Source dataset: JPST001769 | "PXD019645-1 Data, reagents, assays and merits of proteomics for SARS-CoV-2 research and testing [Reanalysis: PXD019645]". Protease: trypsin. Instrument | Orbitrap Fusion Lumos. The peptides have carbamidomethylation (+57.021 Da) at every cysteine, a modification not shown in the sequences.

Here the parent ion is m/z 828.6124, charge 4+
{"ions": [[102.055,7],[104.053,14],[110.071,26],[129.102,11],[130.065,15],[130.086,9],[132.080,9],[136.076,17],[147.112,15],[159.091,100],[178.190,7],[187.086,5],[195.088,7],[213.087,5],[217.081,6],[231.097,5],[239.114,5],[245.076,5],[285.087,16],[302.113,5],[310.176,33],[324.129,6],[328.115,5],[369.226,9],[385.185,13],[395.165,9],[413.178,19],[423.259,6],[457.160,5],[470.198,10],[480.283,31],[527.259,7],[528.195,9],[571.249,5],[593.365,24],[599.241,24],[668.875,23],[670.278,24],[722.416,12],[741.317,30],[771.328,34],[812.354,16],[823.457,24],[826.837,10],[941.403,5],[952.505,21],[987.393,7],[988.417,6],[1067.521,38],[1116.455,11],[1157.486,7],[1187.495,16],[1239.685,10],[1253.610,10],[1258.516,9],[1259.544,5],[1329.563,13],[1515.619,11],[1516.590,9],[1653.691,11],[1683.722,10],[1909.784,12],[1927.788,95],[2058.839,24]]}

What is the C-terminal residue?
K (lysine).

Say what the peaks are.
- immonium E, 102.055
- immonium M, 104.053
- immonium H, 110.071
- y1-H2O, 129.102
- y1-NH3, 130.086
- immonium Y, 136.076
- y1, 147.112
- immonium W, 159.091
- internal-HG, 195.088
- internal-ET-H2O, 213.087
- internal-TD, 217.081
- internal-ET, 231.097
- internal-TH, 239.114
- internal-DE, 245.076
- internal-WD, 302.113
- y2, 310.176
- internal-HGE, 324.129
- a4, 385.185
- b4-H2O, 395.165
- b4, 413.178
- y3, 423.259
- b5, 470.198
- y4, 480.283
- internal-PADED, 528.195
- a6, 571.249
- y5, 593.365
- b6, 599.241
- b7, 670.278
- y6, 722.416
- b8, 741.317
- b9, 812.354
- y7, 823.457
- b10, 941.403
- y8, 952.505
- y9, 1067.521
- b12, 1157.486
- y10, 1253.610
- b17, 1683.722
- b19-H2O, 1909.784
- b19, 1927.788
- b20, 2058.839

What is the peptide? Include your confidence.
SSTHGEAAAETDSRPADEDMWDETELGLYK [0.99]

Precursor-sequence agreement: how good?
With a calculated m/z of 828.6125, the error comes to -0.1 ppm.

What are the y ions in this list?
y1, y2, y3, y4, y5, y6, y7, y8, y9 and y10.